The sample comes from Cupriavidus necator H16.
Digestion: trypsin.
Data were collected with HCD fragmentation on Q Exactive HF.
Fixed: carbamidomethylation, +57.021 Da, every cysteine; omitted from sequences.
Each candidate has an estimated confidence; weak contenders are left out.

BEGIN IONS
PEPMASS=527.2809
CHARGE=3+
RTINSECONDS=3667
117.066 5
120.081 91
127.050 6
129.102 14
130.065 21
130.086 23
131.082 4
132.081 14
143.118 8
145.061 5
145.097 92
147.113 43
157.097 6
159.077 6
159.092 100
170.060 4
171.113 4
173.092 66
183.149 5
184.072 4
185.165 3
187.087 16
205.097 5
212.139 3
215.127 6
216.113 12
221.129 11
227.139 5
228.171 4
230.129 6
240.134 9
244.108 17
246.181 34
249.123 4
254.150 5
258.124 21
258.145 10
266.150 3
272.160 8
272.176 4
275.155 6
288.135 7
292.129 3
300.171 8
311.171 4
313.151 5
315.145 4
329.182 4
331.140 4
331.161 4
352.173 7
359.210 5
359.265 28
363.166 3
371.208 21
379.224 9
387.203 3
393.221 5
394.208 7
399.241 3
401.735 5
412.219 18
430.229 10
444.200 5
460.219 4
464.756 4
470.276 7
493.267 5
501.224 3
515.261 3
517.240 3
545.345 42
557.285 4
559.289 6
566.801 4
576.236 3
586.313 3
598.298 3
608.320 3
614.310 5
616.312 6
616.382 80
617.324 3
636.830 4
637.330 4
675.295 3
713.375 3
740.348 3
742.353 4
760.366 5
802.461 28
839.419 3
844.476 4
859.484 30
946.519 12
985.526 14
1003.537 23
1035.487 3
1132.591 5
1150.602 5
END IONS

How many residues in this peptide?
A total of 15 residues.

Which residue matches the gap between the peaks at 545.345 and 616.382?
The gap comes to 71.037. The residue that fits is alanine (A), residue mass 71.037.

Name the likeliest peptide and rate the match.
TAVGTFGSGWAWLVK [99%]

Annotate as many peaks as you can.
internal-GS-CO = 117.066, Imm-F = 120.081, internal-GS-H2O = 127.050, y(1)-H2O = 129.102, y(1)-NH3 = 130.086, internal-GT-CO = 131.082, internal-AV-CO = 143.118, internal-GS = 145.061, a(2) = 145.097, y(1) = 147.113, internal-VG = 157.097, internal-GT = 159.077, Imm-W = 159.092, internal-AV = 171.113, b(2) = 173.092, internal-FG = 205.097, internal-GW-CO = 216.113, internal-TF-CO = 221.129, y(2)-H2O = 228.171, internal-WA-CO = 230.129, internal-VGT-H2O = 240.134, internal-GW = 244.108, y(2) = 246.181, internal-TF = 249.123, b(3)-H2O = 254.150, internal-WA = 258.124, internal-VGT = 258.145, b(3) = 272.160, internal-WL-CO = 272.176, internal-FGS = 292.129, internal-WL = 300.171, b(4)-H2O = 311.171, internal-GWA = 315.145, b(4) = 329.182, internal-SGW = 331.140, y(3) = 359.265, internal-GTFG = 363.166, internal-AWL = 371.208, y(6)-NH3(2+) = 393.221, internal-WLV = 399.241, y(6)(2+) = 401.735, b(5)-H2O = 412.219, b(5) = 430.229, internal-WAW = 444.200, y(8)-H2O(2+) = 464.756, internal-AWLV = 470.276, y(9)-H2O(2+) = 493.267, internal-GWAW = 501.224, y(4) = 545.345, internal-WAWL = 557.285, b(6)-H2O = 559.289, y(10)-H2O(2+) = 566.801, b(7)-H2O = 616.312, y(5) = 616.382, y(11)-H2O(2+) = 617.324, b(9)-H2O = 760.366, y(6) = 802.461, y(7) = 859.484, y(8) = 946.519, y(9)-H2O = 985.526, y(9) = 1003.537, b(11) = 1035.487, y(10)-H2O = 1132.591, y(10) = 1150.602

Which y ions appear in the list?
y1, y2, y3, y4, y5, y6, y7, y8, y9 and y10.